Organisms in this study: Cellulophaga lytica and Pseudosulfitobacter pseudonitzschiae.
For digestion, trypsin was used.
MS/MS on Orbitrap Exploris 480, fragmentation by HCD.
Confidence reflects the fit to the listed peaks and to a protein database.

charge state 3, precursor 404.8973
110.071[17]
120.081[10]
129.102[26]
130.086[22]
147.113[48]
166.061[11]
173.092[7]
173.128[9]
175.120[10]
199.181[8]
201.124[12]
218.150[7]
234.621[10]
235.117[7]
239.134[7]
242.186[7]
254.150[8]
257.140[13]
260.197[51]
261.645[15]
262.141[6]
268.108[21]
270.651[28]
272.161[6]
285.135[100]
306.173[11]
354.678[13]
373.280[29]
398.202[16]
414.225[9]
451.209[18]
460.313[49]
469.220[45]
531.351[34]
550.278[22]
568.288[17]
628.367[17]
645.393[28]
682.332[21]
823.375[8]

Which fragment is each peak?
y1 +K = 147.11, y2 +L = 260.20, y3 +I = 373.28, y4 +S = 460.31, y5 +A = 531.35, y6 +N = 645.39, b2 +FH = 285.14, b4 +PS = 469.22, b5 +V = 568.29, b6 +N = 682.33, y1-H2O = 129.10, y1-NH3 = 130.09, y2-H2O = 242.19, y6-NH3 = 628.37, b4-H2O = 451.21, b5-H2O = 550.28, b8-NH3 = 823.38, a2 = 257.14, SI-CO internal = 173.13, SI internal = 201.12, HP internal = 235.12, ASI-H2O internal = 254.15, ASI internal = 272.16, PSVN internal = 398.20, imm(H) = 110.07, imm(F) = 120.08

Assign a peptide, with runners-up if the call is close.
{"FHPSVNASILK": "99%"}

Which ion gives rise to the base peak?
For m/z 285.135, the assignment is b2: the first 2 residues (FH), charge 1+.